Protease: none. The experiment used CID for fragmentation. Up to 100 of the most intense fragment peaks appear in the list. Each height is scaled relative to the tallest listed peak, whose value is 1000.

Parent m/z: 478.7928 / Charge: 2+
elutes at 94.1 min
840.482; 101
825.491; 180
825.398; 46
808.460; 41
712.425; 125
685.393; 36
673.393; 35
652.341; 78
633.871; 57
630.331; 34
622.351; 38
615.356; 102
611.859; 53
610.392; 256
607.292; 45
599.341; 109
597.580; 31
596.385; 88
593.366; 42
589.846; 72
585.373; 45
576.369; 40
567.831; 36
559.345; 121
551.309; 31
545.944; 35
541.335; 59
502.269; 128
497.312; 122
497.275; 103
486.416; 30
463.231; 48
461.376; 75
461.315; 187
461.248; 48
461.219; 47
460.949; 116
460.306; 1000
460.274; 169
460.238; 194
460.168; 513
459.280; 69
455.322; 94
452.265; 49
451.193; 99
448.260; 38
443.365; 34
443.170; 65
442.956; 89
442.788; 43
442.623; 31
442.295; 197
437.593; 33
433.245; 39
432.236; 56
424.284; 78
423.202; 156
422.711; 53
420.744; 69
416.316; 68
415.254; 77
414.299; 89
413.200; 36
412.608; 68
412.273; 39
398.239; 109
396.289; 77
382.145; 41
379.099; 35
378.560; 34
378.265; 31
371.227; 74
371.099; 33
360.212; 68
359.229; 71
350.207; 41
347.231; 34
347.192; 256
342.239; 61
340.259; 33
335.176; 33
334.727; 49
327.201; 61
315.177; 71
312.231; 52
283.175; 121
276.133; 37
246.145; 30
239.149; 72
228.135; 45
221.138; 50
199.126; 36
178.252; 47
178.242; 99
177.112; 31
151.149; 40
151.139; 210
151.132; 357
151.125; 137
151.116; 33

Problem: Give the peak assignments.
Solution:
- 347.192: y3
- 610.392: b6
- 825.491: b8
- 460.274: y4
- 497.312: b5
- 559.345: y5
- 398.239: b4
- 541.335: y5-18
- 593.366: b6-17
- 808.460: b8-17
- 673.393: y6

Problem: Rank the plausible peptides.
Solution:
- GLLNVLSQL | 0.99

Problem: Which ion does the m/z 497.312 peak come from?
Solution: Assignment for m/z 497.312: b5, i.e. the first 5 residues (GLLNV), charge 1+.

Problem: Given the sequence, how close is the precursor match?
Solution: The m/z should be 478.7924 in theory, so the error is +0.9 ppm.